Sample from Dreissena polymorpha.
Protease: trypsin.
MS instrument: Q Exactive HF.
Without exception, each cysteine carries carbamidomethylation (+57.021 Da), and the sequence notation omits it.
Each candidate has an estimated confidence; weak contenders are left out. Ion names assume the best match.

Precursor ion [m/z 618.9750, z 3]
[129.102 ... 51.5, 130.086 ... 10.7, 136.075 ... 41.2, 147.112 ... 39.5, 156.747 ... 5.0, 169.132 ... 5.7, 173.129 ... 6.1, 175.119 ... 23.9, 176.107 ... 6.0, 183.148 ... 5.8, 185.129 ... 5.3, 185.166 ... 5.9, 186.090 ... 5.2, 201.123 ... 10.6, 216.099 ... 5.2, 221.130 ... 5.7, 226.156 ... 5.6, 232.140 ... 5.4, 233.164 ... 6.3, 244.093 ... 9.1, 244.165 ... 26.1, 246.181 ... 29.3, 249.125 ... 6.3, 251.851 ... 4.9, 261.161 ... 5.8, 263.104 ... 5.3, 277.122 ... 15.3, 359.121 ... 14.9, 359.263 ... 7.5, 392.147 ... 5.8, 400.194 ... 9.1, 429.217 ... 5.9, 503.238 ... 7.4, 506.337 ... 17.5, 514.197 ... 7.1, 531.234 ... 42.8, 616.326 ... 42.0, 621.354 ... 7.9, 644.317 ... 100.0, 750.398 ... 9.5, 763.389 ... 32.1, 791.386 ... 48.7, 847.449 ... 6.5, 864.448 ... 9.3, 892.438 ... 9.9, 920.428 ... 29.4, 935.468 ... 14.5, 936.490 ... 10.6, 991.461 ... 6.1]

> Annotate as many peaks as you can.
- 147.112: y1 +K
- 246.181: y2 +V
- 359.263: y3 +I
- 506.337: y4 +F
- 621.354: y5 +D
- 750.398: y6 +E
- 864.448: y7 +N
- 935.468: y8 +A
- 400.194: b3 +NRE
- 531.234: b4 +M
- 644.317: b5 +L
- 791.386: b6 +F
- 920.428: b7 +E
- 991.461: b8 +A
- 129.102: y1-H2O
- 130.086: y1-NH3
- 503.238: a4
- 616.326: a5
- 763.389: a6
- 892.438: a7
- 216.099: int(NE-CO)
- 233.164: int(LF-CO)
- 244.093: int(NE)
- 261.161: int(LF)
- 263.104: int(DF)
- 359.121: int(NED)
- 392.147: int(EDF)

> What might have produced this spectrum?
NREMLFEANEDFIVK
Est. probability: 0.99